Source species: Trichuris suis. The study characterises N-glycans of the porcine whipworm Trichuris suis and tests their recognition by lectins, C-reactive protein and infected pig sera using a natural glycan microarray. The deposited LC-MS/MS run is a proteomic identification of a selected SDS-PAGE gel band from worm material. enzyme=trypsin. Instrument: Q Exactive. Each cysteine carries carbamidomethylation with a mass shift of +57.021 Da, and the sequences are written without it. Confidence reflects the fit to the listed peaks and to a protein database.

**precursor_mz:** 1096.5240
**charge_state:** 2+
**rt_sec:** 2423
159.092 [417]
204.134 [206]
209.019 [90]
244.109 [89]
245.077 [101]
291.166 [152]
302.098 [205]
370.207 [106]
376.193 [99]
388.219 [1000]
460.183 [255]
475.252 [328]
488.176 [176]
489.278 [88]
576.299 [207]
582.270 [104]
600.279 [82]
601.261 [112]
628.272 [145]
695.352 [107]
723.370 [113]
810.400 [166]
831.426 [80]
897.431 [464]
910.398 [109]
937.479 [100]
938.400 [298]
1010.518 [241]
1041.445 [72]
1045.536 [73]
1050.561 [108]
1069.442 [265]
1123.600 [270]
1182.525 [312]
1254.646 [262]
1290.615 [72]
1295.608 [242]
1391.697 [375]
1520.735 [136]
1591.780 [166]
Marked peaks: {"y2+": 204.134, "y3+": 291.166, "y4+": 388.219, "y5+": 475.252, "y6+": 576.299, "y7+": 723.370, "y8+": 810.400, "y9+": 897.431, "y10+": 1010.518, "y11+": 1123.600, "y12+": 1254.646, "y13+": 1391.697, "y14+": 1520.735, "y15+": 1591.780, "b2+": 245.077, "b3+": 302.098, "b4+": 488.176, "b5+": 601.261, "b8+": 938.400, "b9+": 1069.442, "b10+": 1182.525, "b11+": 1295.608, "y4-H2O+": 370.207, "a4+": 460.183, "a9+": 1041.445, "internal GW": 244.109, "imm. W": 159.092}
Top candidate: DEGWLAEHMLISSFTSPSGK (confident)
PTMs: none
Elemental formula: C97H146N24O32S
Theoretical neutral mass: 2191.0256 Da
Precursor mass error: +3.6 ppm
Cleavages seen: 17 of 19
Source protein: phosphoenolpyruvate carboxykinase (GTP) (M513_02015, A0A085MIT4)
Residues: 290-309
Taxon: Trichuris suis
Precursor neutral mass: 2191.033 Da
Likely also present: LDDHFPLVIWQTGSGTQTNMNVNEVISNR, charge 3, m/z 1095.86; its peaks: y3+ 376.193, y4+ 489.278, b5+ 628.272, y7+ 831.426, b8+ 937.479, b9+ 1050.561